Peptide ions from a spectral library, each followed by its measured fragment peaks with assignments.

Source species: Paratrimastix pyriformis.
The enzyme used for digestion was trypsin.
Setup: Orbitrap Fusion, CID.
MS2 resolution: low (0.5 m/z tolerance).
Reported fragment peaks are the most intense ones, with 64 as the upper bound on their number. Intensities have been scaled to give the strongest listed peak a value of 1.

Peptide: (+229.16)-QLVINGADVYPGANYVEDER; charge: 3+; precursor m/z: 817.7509
> 304.3 (0.039) y2
> 345.2 (0.026)
> 358.1 (0.067) b1
> 419.1 (0.028) y3
> 428.0 (0.112) b6++
> 454.3 (0.043) b2-NH3
> 463.4 (0.068)
> 471.2 (0.051) b2
> 474.3 (0.024)
> 512.1 (0.064)
> 520.9 (0.380) b8++
> 548.3 (0.043) y4
> 556.5 (0.048)
> 561.8 (0.026)
> 566.6 (0.033)
> 570.6 (1.000) b9++ or b3
> 575.5 (0.814) y10++
> 576.5 (0.027)
> 642.8 (0.025)
> 647.3 (0.041) y5
> 648.3 (0.028)
> 652.1 (0.567) b10++
> 657.0 (0.361) y11++
> 674.4 (0.220)
> 675.4 (0.053)
> 683.4 (0.127) b4
> 684.4 (0.055) b4 isotope
> 700.4 (0.033) b11++
> 706.3 (0.023) y12++
> 764.5 (0.051)
> 786.0 (0.064)
> 789.2 (0.044)
> 790.1 (0.029)
> 791.7 (0.029)
> 796.5 (0.038)
> 797.5 (0.078) b5
> 802.1 (0.027)
> 809.0 (0.045)
> 846.4 (0.096)
> 847.3 (0.032)
> 903.2 (0.044) b15++
> 924.3 (0.036) y7
> 925.5 (0.061) b7
> 952.6 (0.033) b16++
> 961.5 (0.229)
> 962.5 (0.055)
> 975.5 (0.032)
> 995.4 (0.025) y8
> 1040.6 (0.170) b8
> 1041.5 (0.130) b8 isotope
> 1042.3 (0.024)
> 1052.7 (0.041)
> 1139.7 (0.207) b9
> 1140.8 (0.209)
> 1149.6 (0.709) y10
> 1150.7 (0.699)
> 1161.7 (0.023)
> 1246.7 (0.036)
> 1302.8 (0.180) b10
> 1303.8 (0.198)
> 1304.8 (0.041)
> 1312.6 (0.119) y11
> 1313.7 (0.097) y11 isotope
> 1480.6 (0.026)
Conf.: secure

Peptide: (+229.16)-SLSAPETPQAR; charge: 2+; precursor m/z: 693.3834
> 226.1 (0.051)
> 230.3 (0.119)
> 289.2 (0.052) a1
> 297.2 (0.059)
> 317.3 (0.231) b1
> 359.3 (0.057)
> 402.4 (0.085) a2
> 412.3 (0.037) b2-H2O
> 430.3 (0.231) b2
> 437.3 (0.042)
> 454.3 (0.141) y4-NH3
> 471.3 (0.159) y4
> 489.3 (0.051)
> 499.3 (0.058) b3-H2O
> 517.3 (0.405) b3
> 518.2 (0.031) b3 isotope
> 528.3 (0.131)
> 542.3 (0.036)
> 555.2 (0.045)
> 558.2 (0.029)
> 560.3 (0.131) a4
> 563.3 (0.091)
> 570.4 (0.191) b4-H2O
> 572.3 (1.000) y5
> 573.3 (0.068) y5 isotope
> 588.3 (0.773) b4
> 589.5 (0.029) b4 isotope
> 606.3 (0.038)
> 657.4 (0.033)
> 661.2 (0.055)
> 661.9 (0.053)
> 663.3 (0.034)
> 666.8 (0.043)
> 671.3 (0.531)
> 672.3 (0.064)
> 673.4 (0.075)
> 675.5 (0.059)
> 678.3 (0.044)
> 683.2 (0.041)
> 684.4 (0.695) precursor-H2O++
> 781.3 (0.029) y7-NH3
> 786.4 (0.093) a6
> 798.4 (0.785) y7
> 799.7 (0.074)
> 814.5 (0.782) b6
> 869.5 (0.271) y8
> 871.2 (0.087)
> 887.5 (0.044)
> 897.4 (0.056)
> 915.6 (0.505) b7
> 956.5 (0.449) y9
> 957.6 (0.117) y9 isotope
> 1028.5 (0.044)
> 1069.6 (0.277) y10
> 1140.7 (0.054) b9
> 1156.7 (0.151)
> 1210.9 (0.032)
> 1211.7 (0.114) b10
> 1213.7 (0.037)
> 1227.8 (0.145)
> 1228.8 (0.226)
> 1229.7 (0.122)
> 1230.7 (0.119)
> 1231.7 (0.187)
Conf.: secure